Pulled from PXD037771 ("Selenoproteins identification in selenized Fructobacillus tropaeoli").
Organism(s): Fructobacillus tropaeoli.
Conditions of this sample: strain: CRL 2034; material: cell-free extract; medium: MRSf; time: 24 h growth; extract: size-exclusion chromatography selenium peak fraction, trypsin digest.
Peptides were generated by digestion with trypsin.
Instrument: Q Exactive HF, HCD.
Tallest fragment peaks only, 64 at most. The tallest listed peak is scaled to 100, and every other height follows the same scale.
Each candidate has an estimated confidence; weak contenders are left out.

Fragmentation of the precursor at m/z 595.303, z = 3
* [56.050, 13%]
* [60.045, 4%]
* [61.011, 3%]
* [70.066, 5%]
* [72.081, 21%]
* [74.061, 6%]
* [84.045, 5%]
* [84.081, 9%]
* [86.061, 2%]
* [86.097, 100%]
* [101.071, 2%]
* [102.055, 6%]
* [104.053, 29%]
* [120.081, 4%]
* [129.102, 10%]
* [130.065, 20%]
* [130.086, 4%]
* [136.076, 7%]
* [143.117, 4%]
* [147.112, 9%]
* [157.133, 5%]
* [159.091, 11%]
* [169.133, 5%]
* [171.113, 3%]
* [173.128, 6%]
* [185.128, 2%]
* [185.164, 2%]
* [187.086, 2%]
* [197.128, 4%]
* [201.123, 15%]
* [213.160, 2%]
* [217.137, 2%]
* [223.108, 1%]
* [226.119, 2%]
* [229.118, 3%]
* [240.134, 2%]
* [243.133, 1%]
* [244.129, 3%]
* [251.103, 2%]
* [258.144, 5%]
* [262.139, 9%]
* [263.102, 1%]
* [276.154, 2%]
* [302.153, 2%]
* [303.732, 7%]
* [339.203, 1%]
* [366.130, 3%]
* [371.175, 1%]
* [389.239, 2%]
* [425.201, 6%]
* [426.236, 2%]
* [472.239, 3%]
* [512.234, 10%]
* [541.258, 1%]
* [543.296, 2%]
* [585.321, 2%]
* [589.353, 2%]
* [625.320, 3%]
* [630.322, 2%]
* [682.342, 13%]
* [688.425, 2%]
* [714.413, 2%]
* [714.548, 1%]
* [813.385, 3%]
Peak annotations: 60.05 S immonium; 74.06 y1(2+); 84.08 K-NH3 immonium; 86.10 L/I immonium; 104.05 M immonium; 129.10 y1-H2O; 130.09 y1-NH3; 136.08 Y immonium; 143.12 int. GI-CO; 147.11 y1; 159.09 W immonium; 171.11 int. GI; 201.12 a2; 223.11 int. SY-CO; 229.12 b2; 240.13 int. GIS-H2O; 244.13 y2-H2O; 251.10 int. SY; 258.14 int. GIS; 262.14 y2; 302.15 int. LMG; 339.20 b3-H2O; 366.13 int. SYD; 425.20 y3; 472.24 b4; 512.23 y4; 585.32 b5; 625.32 y5; 682.34 y6; 813.39 y7
Candidate: DIKDLWSLMGISYDK
ID confidence: confident
Modified residues: none; Elemental formula: C81H126N18O25S; Explained intensity: 66%; Cleavages seen: 10 of 14; Source protein: Methionine--tRNA ligase (metG, A0A3F3HG39); Protein positions: 79-93; Taxon: Fructobacillus tropaeoli; Precursor neutral mass: 1782.887 Da; Order taken from the database: D1-I2, K3-D4, W6-L8